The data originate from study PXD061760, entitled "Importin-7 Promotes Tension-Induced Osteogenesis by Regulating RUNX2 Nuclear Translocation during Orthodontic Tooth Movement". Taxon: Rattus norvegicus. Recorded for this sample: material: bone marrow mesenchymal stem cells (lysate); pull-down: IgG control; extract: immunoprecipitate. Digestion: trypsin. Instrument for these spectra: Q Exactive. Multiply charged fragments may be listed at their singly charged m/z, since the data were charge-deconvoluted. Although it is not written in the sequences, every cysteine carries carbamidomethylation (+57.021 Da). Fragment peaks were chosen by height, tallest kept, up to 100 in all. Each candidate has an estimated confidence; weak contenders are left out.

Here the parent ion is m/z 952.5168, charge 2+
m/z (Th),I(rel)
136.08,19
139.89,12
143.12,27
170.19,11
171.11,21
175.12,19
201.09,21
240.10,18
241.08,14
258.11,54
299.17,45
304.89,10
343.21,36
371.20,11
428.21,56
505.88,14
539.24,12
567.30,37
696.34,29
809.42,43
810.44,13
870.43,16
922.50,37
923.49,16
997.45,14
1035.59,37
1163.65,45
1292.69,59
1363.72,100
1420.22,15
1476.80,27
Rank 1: AVQEIAEQLLLESHPAR - confident
Precursor mass error: +1.4 ppm | Protein: Dystonin (Dst, A0A8I5ZQD4) | Protein positions: 935-951 | Stretches of unproven order: A1-V2, S13-H14, P15-A16
Fragment ions:
175.12 → y1
343.21 → y3
567.30 → y5
696.34 → y6
809.42 → y7
922.50 → y8
1035.59 → y9
1163.65 → y10
1292.69 → y11
1363.72 → y12
1476.80 → y13
171.11 → b2
299.17 → b3
428.21 → b4
143.12 → a2
201.09 → int AE
240.10 → int QE-H2O
258.11 → int QE